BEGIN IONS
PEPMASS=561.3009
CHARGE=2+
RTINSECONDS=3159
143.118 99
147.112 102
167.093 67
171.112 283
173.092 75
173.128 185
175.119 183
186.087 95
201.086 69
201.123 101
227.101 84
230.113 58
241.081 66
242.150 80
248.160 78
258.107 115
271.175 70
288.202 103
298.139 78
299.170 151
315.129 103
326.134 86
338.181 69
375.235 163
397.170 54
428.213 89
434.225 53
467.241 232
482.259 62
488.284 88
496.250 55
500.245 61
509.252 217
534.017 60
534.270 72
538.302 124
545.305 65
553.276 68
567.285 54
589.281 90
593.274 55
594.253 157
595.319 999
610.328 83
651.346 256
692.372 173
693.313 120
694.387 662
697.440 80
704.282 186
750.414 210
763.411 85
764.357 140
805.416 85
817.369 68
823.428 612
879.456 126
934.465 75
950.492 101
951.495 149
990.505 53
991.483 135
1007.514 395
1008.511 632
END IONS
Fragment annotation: y1 (175.119) | y2 (288.202) | y3 (375.235) | y4 (538.302) | y5 (595.319) | y6 (694.387) | y7 (823.428) | y8 (951.495) | y9 (1008.511) | b2 (171.112) | b3 (299.170) | b4 (428.213) | y7-H2O (805.416) | y8-NH3 (934.465) | y8-H2O++ (467.241) | y9-H2O (990.505) | y9-NH3 (991.483) | y9-NH3++ (496.250) | b8-NH3 (817.369) | a2 (143.118) | a3 (271.175) | internal SI-CO (173.128) | internal GQ (186.087) | internal SI (201.123) | internal QE-CO (230.113) | internal QE (258.107) | internal GQE (315.129)
Rank 1: LGQEVGYSIR (prob. 99%)
Mods: none | Elemental formula: C49H80N14O16 | Share of listed intensity explained: 59% | Cleavages seen: 9 of 9 | Neutral mass: 1120.587 Da | Residues the ladder does not order: none

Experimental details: This one is from Homo sapiens. Sample details: strain: NB4; material: cells; medium: RPMI-1640; method: label-free nanoLC-MS/MS, Q Exactive, Top10 HCD. Precursors were fragmented using HCD.